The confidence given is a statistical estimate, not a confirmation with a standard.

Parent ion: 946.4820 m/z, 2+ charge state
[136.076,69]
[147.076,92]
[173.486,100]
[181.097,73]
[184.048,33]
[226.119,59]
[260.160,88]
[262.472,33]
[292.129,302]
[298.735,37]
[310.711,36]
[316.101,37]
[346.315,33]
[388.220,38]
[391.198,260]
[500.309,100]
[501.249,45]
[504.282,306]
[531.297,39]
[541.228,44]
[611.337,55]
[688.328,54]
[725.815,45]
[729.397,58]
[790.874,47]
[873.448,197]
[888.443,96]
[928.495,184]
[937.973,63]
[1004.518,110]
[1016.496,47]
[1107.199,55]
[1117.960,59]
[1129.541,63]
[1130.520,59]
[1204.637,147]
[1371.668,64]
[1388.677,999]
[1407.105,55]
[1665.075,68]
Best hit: YQVIPQFQTVDGQQLQ
Confidence: confident, 99%
Also possible: -
PTMs: none
Monoisotopic mass: 1890.9476 Da
Mass error: +1.0 ppm
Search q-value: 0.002
From protein: Transcription factor Sp1 (SP1, P08047)
Species: Homo sapiens
What each peak is: 136.076 = imm(Y), 147.076 = y1+, 226.119 = int. PQ, 260.160 = y2+, 292.129 = b2+, 388.220 = y3+, 391.198 = b3+, 501.249 = int. PQFQ, 504.282 = b4+, 688.328 = y6+, 729.397 = b6+, 888.443 = y8+, 937.973 = precursor-NH3++, 1004.518 = b8+, 1016.496 = y9+, 1204.637 = b10+, 1388.677 = y12+

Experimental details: Origin (species): Homo sapiens. Conditions of this sample: run type: fraction series; strain: SK-N-MC expressing HLA-A*02:01; material: cells; health: Ewing sarcoma; treatment: untreated; extract: HLA class I peptides (bb7.2 immunoprecipitation); fraction: 3. Digestion enzyme: none used. Instrument | Orbitrap Fusion.